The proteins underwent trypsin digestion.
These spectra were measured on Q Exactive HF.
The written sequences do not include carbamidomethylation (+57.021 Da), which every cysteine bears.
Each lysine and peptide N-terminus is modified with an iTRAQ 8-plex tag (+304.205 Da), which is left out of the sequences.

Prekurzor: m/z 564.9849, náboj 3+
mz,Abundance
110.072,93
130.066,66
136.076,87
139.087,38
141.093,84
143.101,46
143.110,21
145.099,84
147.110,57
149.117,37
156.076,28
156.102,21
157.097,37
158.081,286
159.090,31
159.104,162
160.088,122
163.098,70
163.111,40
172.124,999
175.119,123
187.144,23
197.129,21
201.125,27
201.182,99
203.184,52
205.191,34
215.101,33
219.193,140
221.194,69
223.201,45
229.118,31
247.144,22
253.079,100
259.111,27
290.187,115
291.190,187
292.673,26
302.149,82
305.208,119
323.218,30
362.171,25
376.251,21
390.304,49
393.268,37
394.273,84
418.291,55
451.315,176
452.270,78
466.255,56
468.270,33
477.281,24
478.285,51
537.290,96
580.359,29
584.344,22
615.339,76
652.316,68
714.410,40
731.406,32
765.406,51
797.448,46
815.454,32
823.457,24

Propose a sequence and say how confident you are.
FYVTIIDAPGHR (near certain, 99%)

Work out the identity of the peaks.
110.07 Imm-H | 136.08 Imm-Y | 175.12 y1 | 466.26 y4 | 537.29 y5 | 615.34 b2 | 652.32 y6 | 714.41 b3 | 765.41 y7 | 797.45 b4-H2O | 815.45 b4

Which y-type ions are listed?
y1, y4, y5, y6 and y7.

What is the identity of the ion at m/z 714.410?
The peak at m/z 714.410 is b3: the first 3 residues (FYV), charge 1+.